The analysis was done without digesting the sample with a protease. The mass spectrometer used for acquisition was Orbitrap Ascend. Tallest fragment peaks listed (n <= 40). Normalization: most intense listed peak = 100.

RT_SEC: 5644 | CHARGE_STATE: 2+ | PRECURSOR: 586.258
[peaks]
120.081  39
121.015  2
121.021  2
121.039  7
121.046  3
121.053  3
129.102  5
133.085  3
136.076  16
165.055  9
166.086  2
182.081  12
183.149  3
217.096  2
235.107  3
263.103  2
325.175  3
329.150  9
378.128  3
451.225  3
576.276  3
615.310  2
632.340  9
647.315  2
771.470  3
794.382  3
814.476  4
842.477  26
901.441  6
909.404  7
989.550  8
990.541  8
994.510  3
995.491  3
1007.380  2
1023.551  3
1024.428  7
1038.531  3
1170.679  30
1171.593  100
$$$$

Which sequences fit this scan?
FDDFAHYEK
Certainty: confident

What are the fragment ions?
ion	m/z
y4	576.276
y5	647.315
y6	794.382
y7	909.404
y8	1024.428
b2	263.103
b3	378.128
y1-H2O	129.102
b8-H2O	1007.380
a2	235.107
Imm-F	120.081
Imm-Y	136.076

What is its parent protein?
YTH domain-containing family protein 1 (YTHDF1, Q9BYJ9), residues 533 to 541 (shared; other genes: 1).

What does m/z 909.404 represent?
At m/z 909.404: y7, corresponding to the last 7 residues (DFAHYEK), charge 1+.

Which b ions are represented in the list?
b2 and b3.